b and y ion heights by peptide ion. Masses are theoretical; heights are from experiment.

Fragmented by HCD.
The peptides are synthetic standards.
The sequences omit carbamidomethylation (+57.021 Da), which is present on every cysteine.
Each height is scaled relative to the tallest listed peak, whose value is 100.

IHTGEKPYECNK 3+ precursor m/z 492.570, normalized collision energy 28
<810.3451, 22.9> [y6]
<713.2923, 6.3> [y5]
<681.8090, 11.7> [y11++]
<666.3569, 4.9> [b6]
<665.2982, 4.0> [b11++]
<613.2795, 100.0> [y10++]
<562.7557, 10.2> [y9++]
<550.2290, 3.6> [y4]
<538.2620, 5.2> [b5]
<469.7237, 5.2> [y7++]
<421.1864, 2.7> [y3]
<405.6762, 28.1> [y6++]
<352.1979, 5.0> [b3]
<251.1503, 41.4> [b2]
<147.1128, 5.6> [y1]

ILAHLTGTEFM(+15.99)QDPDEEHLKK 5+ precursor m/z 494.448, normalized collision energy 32
<995.5156, 20.9> [y8]
<936.5149, 22.2> [b9]
<898.4629, 12.0> [y7]
<807.4723, 8.1> [b8]
<783.4359, 10.9> [y6]
<706.4246, 5.5> [b7]
<693.3219, 11.6> [y11++]
<654.3933, 5.1> [y5]
<607.2771, 14.9> [y15+++]
<555.7749, 11.0> [y9++]
<548.3555, 6.2> [b5]
<525.3508, 9.4> [y4]
<498.2614, 100.0> [y8++]
<468.7611, 16.0> [b9++]
<449.7351, 4.8> [y7++]
<388.2918, 4.6> [y3]
<332.5101, 6.3> [y8+++]
<275.2078, 17.2> [y2]
<227.1754, 9.9> [b2]
<147.1128, 29.9> [y1]
<130.1021, 3.0> [y3+++]

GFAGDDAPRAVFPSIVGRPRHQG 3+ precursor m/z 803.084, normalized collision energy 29
<1204.5746, 64.5> [b12]
<1166.6066, 44.1> [b22++]
<1034.0477, 38.2> [b20++]
<907.4708, 55.3> [b18++]
<675.8731, 38.0> [y12++]
<602.3389, 35.7> [y11++]
<594.3107, 84.1> [y5]
<341.1568, 59.9> [y3]
<276.1343, 28.2> [b3]
<205.0972, 100.0> [b2]

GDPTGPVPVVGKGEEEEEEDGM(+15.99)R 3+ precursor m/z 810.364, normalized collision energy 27
<1805.7858, 1.0> [y16]
<1609.6647, 1.4> [y14]
<1510.5962, 3.4> [y13]
<1453.5747, 0.8> [y12]
<1325.4797, 5.4> [y11]
<1268.4584, 1.3> [y10]
<1139.4158, 2.3> [y9]
<1129.0181, 7.9> [y21++]
<1080.4917, 19.7> [y20++]
<1029.9679, 64.5> [y19++]
<1010.3731, 3.1> [y8]
<1001.4572, 52.9> [y18++]
<952.9307, 3.6> [y17++]
<919.4883, 2.7> [b10]
<903.3965, 100.0> [y16++]
<881.3306, 4.1> [y7]
<854.8702, 2.2> [y15++]
<839.4020, 1.3> [b17++]
<820.4199, 1.1> [b9]
<805.3359, 9.9> [y14++]
<755.8018, 12.4> [y13++]
<752.2880, 4.6> [y6]
<727.2910, 1.9> [y12++]
<624.2988, 16.7> [b7]
<623.2454, 3.4> [y5]
<525.2303, 0.9> [b6]
<494.2028, 3.1> [y4]
<428.1776, 23.8> [b5]
<379.1758, 10.1> [y3]
<371.1561, 7.9> [b4]
<270.1085, 3.5> [b3]
<175.1190, 1.7> [y1]
<173.0557, 3.3> [b2]

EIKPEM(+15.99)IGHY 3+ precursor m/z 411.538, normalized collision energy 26
<862.3763, 10.0> [y7]
<765.3236, 2.3> [y6]
<636.2810, 16.7> [y5]
<597.3243, 2.1> [b5]
<552.2813, 3.0> [y9++]
<495.7393, 69.0> [y8++]
<489.2456, 100.0> [y4]
<431.6918, 11.8> [y7++]
<376.1616, 96.0> [y3]
<319.1401, 35.8> [y2]
<318.6441, 10.6> [y5++]
<245.1264, 5.1> [y4++]
<243.1339, 1.0> [b2]
<182.0812, 59.9> [y1]

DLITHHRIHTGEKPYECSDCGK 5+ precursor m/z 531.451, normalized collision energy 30
<1115.4132, 29.7> [y9]
<765.8136, 31.4> [y13++]
<737.6655, 60.4> [y18+++]
<726.2545, 44.1> [y6]
<691.9792, 100.0> [y17+++]
<566.2239, 49.4> [y5]
<558.2103, 27.1> [y9++]
<556.5645, 25.8> [y14+++]
<364.1649, 81.8> [y3]
<229.1183, 71.3> [b2]
<204.1343, 30.9> [y2]
<147.1128, 53.4> [y1]